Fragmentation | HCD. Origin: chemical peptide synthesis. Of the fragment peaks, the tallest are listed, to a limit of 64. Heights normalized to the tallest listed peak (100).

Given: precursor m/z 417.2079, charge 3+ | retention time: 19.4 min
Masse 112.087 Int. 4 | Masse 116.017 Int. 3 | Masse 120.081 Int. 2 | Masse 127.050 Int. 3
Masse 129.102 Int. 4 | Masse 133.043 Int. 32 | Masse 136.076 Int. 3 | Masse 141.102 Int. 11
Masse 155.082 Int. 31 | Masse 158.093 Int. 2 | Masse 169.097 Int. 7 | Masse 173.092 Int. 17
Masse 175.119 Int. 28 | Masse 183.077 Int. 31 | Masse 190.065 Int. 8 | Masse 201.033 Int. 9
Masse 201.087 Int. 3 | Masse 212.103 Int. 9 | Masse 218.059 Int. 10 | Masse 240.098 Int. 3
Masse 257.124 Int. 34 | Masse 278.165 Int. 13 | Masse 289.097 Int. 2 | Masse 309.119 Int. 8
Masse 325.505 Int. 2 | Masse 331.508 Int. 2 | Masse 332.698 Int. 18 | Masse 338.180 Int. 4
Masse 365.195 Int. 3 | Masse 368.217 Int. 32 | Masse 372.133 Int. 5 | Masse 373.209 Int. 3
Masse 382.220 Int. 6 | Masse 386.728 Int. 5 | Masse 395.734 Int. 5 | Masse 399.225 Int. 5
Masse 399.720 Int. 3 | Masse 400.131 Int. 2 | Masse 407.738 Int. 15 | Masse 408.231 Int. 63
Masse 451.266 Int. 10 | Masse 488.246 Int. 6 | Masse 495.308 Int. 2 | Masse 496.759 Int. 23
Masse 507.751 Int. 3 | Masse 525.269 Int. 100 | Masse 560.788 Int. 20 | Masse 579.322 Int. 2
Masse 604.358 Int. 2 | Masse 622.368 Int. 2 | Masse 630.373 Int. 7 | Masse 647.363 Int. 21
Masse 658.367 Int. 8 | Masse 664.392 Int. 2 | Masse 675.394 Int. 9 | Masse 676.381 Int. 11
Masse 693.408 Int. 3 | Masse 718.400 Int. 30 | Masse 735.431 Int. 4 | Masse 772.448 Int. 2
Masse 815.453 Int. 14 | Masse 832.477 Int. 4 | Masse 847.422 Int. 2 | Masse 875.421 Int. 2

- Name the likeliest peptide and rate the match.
  EAGC[+57.0215]PAGRLYR, probability 99%

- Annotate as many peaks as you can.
  175.119 y1, 338.180 y2, 451.266 y3, 664.392 y5, 332.698 y5++, 735.431 y6, 368.217 y6++, 832.477 y7, 496.759 y8++, 331.508 y8+++, 525.269 y9++, 560.788 y10++, 201.087 b2, 158.093 y1-NH3, 647.363 y5-NH3, 718.400 y6-NH3, 815.453 y7-NH3, 408.231 y7-NH3++, 488.246 y8-NH3++, 183.077 b2-H2O, 240.098 b3-H2O, 400.131 b4-H2O, 173.092 a2, 141.102 internal-PA-CO, 169.097 internal-PA, 190.065 internal-GC[+57.0215]-CO, 218.059 internal-GC[+57.0215], 289.097 internal-AGC[+57.0215], 382.220 internal-PAGR, 495.308 internal-PAGRL, 658.367 internal-PAGRLY, 112.087 immonium R-NH3, 133.043 immonium C(cam), 136.076 immonium Y